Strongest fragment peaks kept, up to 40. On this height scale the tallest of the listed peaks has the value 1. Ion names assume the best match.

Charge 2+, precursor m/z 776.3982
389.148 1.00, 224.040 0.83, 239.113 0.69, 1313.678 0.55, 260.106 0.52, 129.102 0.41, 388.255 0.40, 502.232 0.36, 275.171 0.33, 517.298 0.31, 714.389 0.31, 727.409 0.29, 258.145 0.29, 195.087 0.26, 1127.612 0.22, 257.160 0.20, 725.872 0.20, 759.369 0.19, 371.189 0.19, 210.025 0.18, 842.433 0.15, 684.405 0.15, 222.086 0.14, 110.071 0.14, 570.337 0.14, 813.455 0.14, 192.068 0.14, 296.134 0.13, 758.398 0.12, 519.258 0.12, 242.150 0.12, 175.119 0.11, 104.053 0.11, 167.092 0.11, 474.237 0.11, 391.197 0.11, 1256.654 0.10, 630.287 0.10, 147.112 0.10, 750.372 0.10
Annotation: 175.119 y1; 570.337 y5; 714.389 y7; 813.455 y8; 1127.612 y12; 1256.654 y13; 1313.678 y14; 725.872 y15^2; 239.113 b2; 296.134 b3; 258.145 int. GSL; 110.071 imm H
Proposed sequence: THGEGGSLVGSPLQGR (near certain, 99%)
Modified residues: none; Mass error: +1.1 ppm; Intensity explained: 30%; Bonds covered: 8 of 15; Precursor neutral mass: 1550.782 Da; Order taken from the database: G5-L8, G10-S11, P12-G15

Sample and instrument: enzyme=trypsin. Analysis was carried out on Q Exactive HF.